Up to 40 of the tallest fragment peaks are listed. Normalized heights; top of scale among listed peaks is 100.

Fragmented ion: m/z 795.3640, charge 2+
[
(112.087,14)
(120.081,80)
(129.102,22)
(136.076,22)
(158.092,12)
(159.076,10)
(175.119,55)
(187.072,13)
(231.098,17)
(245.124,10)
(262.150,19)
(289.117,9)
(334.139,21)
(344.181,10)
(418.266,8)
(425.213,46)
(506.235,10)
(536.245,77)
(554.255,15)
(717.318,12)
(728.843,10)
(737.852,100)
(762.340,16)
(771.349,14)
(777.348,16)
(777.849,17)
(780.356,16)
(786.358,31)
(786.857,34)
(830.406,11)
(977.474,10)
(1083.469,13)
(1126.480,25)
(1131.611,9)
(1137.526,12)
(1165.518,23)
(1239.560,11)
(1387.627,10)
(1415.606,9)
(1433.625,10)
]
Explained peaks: no ion series assigned
Top candidate: not identified
Observed mass: 1588.713 Da

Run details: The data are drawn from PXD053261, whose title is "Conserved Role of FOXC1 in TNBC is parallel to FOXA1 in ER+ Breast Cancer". In terms of species, the sample is from Homo sapiens. Sample details: strain: Hs578t; material: cells (chromatin lysate); health: triple-negative breast cancer; medium: DMEM/F-12 with 10% FBS; treatment: anti-FOXC1 pull-down; extract: RIME immunoprecipitation, on-bead tryptic digest. enzyme=trypsin. The spectra come from Q Exactive HF, and fragmentation was by HCD.